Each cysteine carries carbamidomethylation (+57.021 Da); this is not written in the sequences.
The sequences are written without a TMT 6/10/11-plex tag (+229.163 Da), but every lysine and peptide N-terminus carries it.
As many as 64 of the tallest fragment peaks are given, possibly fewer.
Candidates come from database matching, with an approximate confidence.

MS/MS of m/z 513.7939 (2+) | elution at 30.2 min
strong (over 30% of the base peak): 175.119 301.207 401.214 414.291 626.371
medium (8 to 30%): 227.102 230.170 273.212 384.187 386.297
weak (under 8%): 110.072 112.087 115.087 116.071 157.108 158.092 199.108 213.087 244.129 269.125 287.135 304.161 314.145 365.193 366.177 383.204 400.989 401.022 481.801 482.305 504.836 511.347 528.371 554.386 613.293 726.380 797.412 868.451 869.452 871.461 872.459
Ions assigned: 112.087 [R-NH3 immonium], 157.108 [y1-H2O], 158.092 [y1-NH3], 175.119 [y1], 199.108 [PE-CO internal], 213.087 [PD internal], 227.102 [PE internal], 230.170 [whole tag], 273.212 [a1], 287.135 [y2-NH3], 301.207 [b1], 304.161 [y2], 383.204 [y3-H2O], 384.187 [y3-NH3], 386.297 [a2], 401.214 [y3], 414.291 [b2], 511.347 [b3], 613.293 [y5], 626.371 [b4], 726.380 [y6]
ID: ALPDPER
Chance of being right: 0.99
Modifications: only the fixed ones
Formula: C42[13C]4H76N11[15N]O14
Calculated monoisotopic mass: 1025.5708 Da
Precursor error: +2.3 ppm
Matched intensity: 87%
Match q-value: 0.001
Protein: POP1 homolog, ribonuclease P/MRP subunit (Pop1, D4AE75)
Protein positions: 522-528
Stretches of unproven order: none

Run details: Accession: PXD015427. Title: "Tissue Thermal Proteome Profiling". Sample: Rattus norvegicus. Thermal proteome profiling is applied to tissues from animals dosed with the histone deacetylase inhibitor panobinostat, and to whole blood, to map proteome-wide thermal stability and organ-specific target and off-target engagement. Samples heated across a temperature range are multiplexed with TMT10 labels, so each run holds several temperature points. Digested with trypsin. Instrument: Q Exactive, HCD.